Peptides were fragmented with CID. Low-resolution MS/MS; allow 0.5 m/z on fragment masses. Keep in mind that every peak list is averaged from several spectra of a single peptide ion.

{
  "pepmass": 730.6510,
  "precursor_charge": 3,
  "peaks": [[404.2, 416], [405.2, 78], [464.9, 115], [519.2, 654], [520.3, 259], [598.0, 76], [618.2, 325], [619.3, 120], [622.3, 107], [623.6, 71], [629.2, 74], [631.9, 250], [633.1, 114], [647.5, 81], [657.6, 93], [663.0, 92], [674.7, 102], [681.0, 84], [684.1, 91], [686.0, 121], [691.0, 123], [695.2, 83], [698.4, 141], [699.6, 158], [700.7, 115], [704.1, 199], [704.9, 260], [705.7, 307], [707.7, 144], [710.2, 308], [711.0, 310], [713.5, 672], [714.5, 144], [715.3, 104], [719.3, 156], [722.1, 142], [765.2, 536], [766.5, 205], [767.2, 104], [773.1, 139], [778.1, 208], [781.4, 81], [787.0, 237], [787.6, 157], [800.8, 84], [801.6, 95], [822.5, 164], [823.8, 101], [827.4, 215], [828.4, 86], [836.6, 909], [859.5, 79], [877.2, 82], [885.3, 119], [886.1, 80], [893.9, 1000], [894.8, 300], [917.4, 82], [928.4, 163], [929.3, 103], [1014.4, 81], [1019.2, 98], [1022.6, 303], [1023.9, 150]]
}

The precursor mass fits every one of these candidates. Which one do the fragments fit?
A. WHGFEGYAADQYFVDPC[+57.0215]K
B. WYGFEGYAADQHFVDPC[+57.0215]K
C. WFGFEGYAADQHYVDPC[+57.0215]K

A
Match counts for b and y ions: 17 for A, 9 for B and 10 for C.

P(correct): 99%
Peak identities:
- 404.2: y3 +PC[+57.0215]K
- 519.2: y4 +D
- 618.2: y5 +V
- 765.2: y6 +F
- 928.4: y7 +Y
- 631.9: b11²⁺
- 713.5: b12²⁺ +Y
- 787.0: b13²⁺ +F
- 836.6: b14²⁺ +V
- 893.9: b15²⁺ +D
- 1022.6: b17²⁺ +PC[+57.0215]
- 629.2: a5
- 405.2: y3+i
- 520.3: y4+i
- 619.3: y5+i
- 929.3: y7+i